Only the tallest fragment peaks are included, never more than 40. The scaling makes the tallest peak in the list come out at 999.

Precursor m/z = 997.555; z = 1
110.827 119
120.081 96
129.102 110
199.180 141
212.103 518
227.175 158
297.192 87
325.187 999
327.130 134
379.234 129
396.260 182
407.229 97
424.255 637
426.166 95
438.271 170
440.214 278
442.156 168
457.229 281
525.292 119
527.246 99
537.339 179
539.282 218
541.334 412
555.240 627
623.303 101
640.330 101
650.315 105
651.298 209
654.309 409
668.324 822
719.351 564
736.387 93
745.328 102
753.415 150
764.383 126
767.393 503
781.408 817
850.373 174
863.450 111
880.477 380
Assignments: 199.18 a2; 227.18 b2; 325.19 int. PNL; 327.13 int. DPN; 424.26 int. PNLV; 440.21 int. DPNL; 442.16 int. DDPN; 457.23 b4; 541.33 y5; 640.33 a6; 650.32 b6-H2O; 651.30 b6-NH3; 668.32 b6; 753.42 a7; 764.38 b7-NH3; 781.41 b7; 863.45 b8-NH3; 880.48 b8
ID: IIDDPNLVV, favoured, 75%; or LLDDPNLVV, outside chance, 20%
Leucine and isoleucine cannot be told apart here.
Observed mass: 996.548 Da

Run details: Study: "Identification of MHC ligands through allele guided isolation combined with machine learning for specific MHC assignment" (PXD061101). Sample source (organism): Homo sapiens. W6/32 immunoprecipitation of MHC class I from CHAPS lysates, TFA elution, split onto C18 Sep-Pak with 5/20/35/50% ACN or sequential elution, C18 desalting; nanoLC (EASY-nLC 1200, C18-AQ, 44 min) on Orbitrap Exploris 480 / Q Exactive, DDA. Sample details: strain: LP-1; material: cell line MHC class I immunopeptides; extract: 35% acetonitrile C18 elution. These peptides were analyzed without prior protease digestion. Fragmentation mode: HCD.